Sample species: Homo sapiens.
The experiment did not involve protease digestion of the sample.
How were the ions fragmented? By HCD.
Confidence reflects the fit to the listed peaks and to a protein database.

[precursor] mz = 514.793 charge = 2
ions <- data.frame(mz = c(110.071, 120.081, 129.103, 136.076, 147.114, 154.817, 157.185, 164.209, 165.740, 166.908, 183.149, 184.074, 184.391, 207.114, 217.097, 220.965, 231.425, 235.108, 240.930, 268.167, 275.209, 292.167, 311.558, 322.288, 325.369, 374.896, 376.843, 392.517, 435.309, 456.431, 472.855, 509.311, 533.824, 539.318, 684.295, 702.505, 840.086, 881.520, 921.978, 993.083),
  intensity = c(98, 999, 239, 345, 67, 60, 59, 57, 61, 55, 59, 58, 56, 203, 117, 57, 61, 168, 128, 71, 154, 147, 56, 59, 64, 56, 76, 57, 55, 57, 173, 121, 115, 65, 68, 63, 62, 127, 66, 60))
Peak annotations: immonium F (120.08) | y(1)-H2O (129.10) | immonium Y (136.08) | y(1) (147.11) | a(2) (207.11) | b(2)-H2O (217.10) | b(2) (235.11) | y(2) (275.21) | internal YK (292.17) | y(4) (509.31) | y(8) (881.52)
Rank 1: FSATLAYKK [0.99]
Modified residues: none
Chemical formula: C49H77N11O13
Monoisotopic mass: 1027.5702 Da
Intensity explained: 57%
Cleavages seen: 5 of 8
From protein: Dedicator of cytokinesis protein 2 (DOCK2, Q92608)
Position in protein: 704-712